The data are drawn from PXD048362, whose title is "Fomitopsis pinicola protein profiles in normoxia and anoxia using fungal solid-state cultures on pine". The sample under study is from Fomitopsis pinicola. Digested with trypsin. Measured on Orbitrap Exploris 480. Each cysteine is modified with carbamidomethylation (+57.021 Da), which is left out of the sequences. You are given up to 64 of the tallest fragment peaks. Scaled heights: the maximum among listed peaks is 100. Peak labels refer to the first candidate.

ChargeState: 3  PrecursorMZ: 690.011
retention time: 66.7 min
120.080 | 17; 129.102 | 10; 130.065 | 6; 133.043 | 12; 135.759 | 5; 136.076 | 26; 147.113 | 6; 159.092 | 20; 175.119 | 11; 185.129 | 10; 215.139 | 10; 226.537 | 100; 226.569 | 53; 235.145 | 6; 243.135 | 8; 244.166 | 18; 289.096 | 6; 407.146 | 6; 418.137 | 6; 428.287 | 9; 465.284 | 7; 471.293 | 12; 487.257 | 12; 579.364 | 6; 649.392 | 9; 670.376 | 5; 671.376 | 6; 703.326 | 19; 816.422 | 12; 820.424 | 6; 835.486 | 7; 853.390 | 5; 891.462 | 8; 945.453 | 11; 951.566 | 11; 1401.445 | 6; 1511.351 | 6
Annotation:
159.092  imm. W
703.326  y6
244.166  y2
487.257  y4
133.043  imm. C(cam)
945.453  y8
129.102  y1-H2O
465.284  b4
835.486  b7
147.113  y1
418.137  internal CQE
Possible peptides:
  LHTLIAWCQEITDDQPK: secure, 99%
Cleavages seen: 7 of 16
Protein: leucine--tRNA ligase (FOMPIDRAFT_1054942, S8EYC5)
Neutral mass: 2067.011 Da